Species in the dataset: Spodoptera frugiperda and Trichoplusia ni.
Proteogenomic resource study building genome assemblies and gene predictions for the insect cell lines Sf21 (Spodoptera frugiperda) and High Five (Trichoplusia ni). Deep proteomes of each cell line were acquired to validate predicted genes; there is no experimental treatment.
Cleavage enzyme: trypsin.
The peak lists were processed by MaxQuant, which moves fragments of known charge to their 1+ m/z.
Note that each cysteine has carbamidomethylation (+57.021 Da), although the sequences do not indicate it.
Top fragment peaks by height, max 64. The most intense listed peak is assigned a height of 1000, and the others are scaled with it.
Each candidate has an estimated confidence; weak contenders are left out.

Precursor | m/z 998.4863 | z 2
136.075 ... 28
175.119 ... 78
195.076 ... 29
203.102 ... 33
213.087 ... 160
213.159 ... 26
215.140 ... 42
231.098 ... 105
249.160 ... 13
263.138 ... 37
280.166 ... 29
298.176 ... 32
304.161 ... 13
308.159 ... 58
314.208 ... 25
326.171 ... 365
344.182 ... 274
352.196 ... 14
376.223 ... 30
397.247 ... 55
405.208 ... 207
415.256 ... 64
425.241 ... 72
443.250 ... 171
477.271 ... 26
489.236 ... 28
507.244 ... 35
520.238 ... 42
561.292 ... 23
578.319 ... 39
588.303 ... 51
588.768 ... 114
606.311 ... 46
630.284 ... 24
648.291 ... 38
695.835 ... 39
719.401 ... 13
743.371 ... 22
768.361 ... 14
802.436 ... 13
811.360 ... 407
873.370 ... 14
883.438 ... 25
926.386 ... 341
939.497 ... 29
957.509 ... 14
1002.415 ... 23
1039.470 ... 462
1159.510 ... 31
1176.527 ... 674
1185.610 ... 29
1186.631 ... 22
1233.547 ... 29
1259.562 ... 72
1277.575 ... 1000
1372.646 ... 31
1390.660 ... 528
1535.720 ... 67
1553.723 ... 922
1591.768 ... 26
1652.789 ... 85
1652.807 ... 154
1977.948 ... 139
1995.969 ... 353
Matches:
  ETLVYLTHLDYQDTER [99%]
Chemical formula: C88H134N22O31 | Calculated mass: 1994.9585 Da | Precursor error: -0.2 ppm | Intensity explained: 91% | Cleavages seen: 14 of 15 | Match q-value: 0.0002 | Measured neutral mass: 1994.958 Da
Peak labels: 175.119 = y1; 304.161 = y2; 405.208 = y3; 520.238 = y4; 648.291 = y5; 811.360 = y6; 926.386 = y7; 1039.470 = y8; 1176.527 = y9; 588.768 = y9 2+; 1277.575 = y10; 1390.660 = y11; 695.835 = y11 2+; 1553.723 = y12; 1652.789 = y13; 883.438 = y14 2+; 231.098 = b2; 344.182 = b3; 443.250 = b4; 606.311 = b5; 719.401 = b6; 957.509 = b8; 1185.610 = b10; 1591.768 = b13; 630.284 = y5-H2O; 1159.510 = y9-NH3; 1259.562 = y10-H2O; 1372.646 = y11-H2O; 1535.720 = y12-H2O; 768.361 = y12-H2O 2+; 213.087 = b2-H2O; 326.171 = b3-H2O; 425.241 = b4-H2O; 588.303 = b5-H2O; 802.436 = b7-H2O; 939.497 = b8-H2O; 203.102 = a2; 415.256 = a4; 578.319 = a5; 1995.969 = prec; 213.159 = int LV; 215.140 = int TL; 263.138 = int VY; 314.208 = int TLV; 352.196 = int LTH; 376.223 = int LVY; 477.271 = int TLVY; 136.075 = imm Y